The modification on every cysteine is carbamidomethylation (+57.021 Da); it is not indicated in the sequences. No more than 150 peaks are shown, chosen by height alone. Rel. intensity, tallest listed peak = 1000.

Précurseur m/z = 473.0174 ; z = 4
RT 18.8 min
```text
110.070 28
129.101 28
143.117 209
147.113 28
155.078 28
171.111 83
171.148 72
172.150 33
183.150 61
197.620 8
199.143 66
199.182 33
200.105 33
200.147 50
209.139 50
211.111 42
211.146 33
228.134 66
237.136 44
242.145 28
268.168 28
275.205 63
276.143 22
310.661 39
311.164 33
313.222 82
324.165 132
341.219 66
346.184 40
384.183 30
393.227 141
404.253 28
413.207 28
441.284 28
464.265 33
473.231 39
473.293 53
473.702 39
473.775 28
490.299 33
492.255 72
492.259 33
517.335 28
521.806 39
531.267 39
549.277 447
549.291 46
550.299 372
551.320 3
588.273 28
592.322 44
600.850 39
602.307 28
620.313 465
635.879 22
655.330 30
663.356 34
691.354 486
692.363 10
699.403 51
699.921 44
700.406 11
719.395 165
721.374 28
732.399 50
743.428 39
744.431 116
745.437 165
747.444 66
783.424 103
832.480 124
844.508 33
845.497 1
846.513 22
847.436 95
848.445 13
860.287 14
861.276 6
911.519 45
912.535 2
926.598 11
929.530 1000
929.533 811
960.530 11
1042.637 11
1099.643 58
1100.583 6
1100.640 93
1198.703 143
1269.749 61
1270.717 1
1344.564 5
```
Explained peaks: y(1)+ = 147.113; y(2)+ = 275.205; y(3)+ = 404.253; y(4)+ = 517.335; y(6)+ = 719.395; y(7)+ = 832.480; y(8)+ = 929.530; y(9)++ = 521.806; y(10)+ = 1099.643; y(11)+ = 1198.703; y(12)+ = 1269.749; y(14)++ = 699.403; b(2)+ = 237.136; b(3)+ = 324.165; b(4)++ = 211.111; b(5)+ = 492.255; b(6)+ = 549.277; b(7)+ = 620.313; b(7)++ = 310.661; b(8)+ = 691.354; b(8)++ = 346.184; b(10)+ = 847.436; b(11)+ = 960.530; y(1)-H2O+ = 129.101; y(8)-H2O+ = 911.519; b(6)-H2O+ = 531.267; b(7)-H2O+ = 602.307; a(2)+ = 209.139; a(7)+ = 592.322; a(8)+ = 663.356; int(AV-CO) = 143.117; int(AV) = 171.111; int(IP-CO) = 183.150; int(IP) = 211.146; int(AVG) = 228.134; int(AVGI) = 341.219; int(PLSDIE) = 655.330; imm H = 110.070; b(8)+ 13C = 692.363; b(10)+ 13C = 848.445
Peptide: HVSPAGAAVGIPLSDIEKK
Confidence: leaning, 75%
Other possibilities: HVSPAGAAVGLPLSDLEKK - doubtful, 20%
Observed mass: 1888.040 Da

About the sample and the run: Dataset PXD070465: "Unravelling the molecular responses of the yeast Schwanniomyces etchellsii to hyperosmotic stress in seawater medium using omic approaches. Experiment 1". Recorded for this sample: organism: Schwanniomyces etchellsii; strain: CECT 11406; material: yeast cells. The sample was digested using trypsin. Instrument of acquisition: TripleTOF 6600+.